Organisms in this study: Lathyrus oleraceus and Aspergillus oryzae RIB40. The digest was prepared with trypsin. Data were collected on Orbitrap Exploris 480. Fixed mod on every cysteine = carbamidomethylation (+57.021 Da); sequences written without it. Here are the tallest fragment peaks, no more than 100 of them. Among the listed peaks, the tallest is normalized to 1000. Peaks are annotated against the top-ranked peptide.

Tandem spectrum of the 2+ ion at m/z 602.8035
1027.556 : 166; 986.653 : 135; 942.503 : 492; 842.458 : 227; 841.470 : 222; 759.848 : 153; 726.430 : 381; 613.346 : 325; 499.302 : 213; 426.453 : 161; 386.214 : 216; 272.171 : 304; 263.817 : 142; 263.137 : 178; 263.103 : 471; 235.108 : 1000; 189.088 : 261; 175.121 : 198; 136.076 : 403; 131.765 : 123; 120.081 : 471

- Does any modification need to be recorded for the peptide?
  No, there is none to report.

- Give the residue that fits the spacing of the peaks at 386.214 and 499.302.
  The difference is 113.088, which corresponds to leucine or isoleucine (L/I), residue mass 113.084.

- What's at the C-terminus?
  The residue is arginine (R).

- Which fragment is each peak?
  175.12 y1 +R | 272.17 y2 +P | 386.21 y3 +N | 499.30 y4 +L | 613.35 y5 +N | 726.43 y6 +L | 942.50 y8 +TD | 263.10 b2 +DF | 235.11 a2 | 120.08 immonium F

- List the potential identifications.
  DFTDLNLNPR 0.99

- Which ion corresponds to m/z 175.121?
  Identity of m/z 175.121: y1 - the last residue (R), charge 1+.

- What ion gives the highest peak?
  That peak, m/z 235.108, is a2: the first 2 residues (DF), charge 1+, minus CO.